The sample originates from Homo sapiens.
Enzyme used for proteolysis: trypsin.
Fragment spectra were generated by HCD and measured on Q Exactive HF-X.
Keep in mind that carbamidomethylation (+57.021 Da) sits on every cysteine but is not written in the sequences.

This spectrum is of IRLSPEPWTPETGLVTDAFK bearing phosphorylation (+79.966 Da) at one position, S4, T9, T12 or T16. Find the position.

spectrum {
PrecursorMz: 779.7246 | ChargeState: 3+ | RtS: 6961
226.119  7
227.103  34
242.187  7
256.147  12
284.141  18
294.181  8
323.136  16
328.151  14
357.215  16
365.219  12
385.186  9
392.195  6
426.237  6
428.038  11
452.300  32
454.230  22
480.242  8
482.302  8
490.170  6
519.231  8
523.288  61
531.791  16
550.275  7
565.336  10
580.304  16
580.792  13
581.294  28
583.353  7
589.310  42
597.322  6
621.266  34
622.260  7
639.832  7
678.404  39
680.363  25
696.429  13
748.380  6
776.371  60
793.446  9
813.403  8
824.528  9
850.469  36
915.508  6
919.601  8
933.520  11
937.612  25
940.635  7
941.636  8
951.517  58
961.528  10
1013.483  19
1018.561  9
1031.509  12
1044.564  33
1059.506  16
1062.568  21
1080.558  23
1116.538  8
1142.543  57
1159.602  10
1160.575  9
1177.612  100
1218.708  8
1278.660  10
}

The ion evidence from b6 at 776.371, b8 at 1059.506 and y12 at 1278.660 matches a modified S4 and not a modification on T9. The evidence from b6 at 776.371, y9 at 951.517 and y11 at 1177.612 fits S4 and not T12. Putting the modification on S4 matches b6 at 776.371, y9 at 951.517 and y11 at 1177.612; putting it on T16 does not. The site is S4, and the peptide is written IRLS[+79.9663]PEPWTPETGLVTDAFK.

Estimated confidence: secure
Matched peaks:
mz,ion
294.18,y2
365.22,y3
480.24,y4
581.29,y5
680.36,y6
793.45,y7
850.47,y8
951.52,y9
1080.56,y10
1177.61,y11
589.31,y11²⁺
1278.66,y12
639.83,y12²⁺
550.28,b4
776.37,b6
1059.51,b8
1159.60,y11-H2O
1160.58,y11-NH3
580.30,y11-H2O²⁺
580.79,y11-NH3²⁺
452.30,b4-H3PO4
961.53,b8-H3PO4
1062.57,b9-H3PO4
1142.54,b9-H2O
531.79,b9-H3PO4²⁺
1013.48,b18-H2O²⁺
748.38,a6
1031.51,a8
227.10,PE internal
256.15,PW-CO internal
284.14,PW internal
328.15,TPE internal
385.19,PWT internal
597.32,PETGLV internal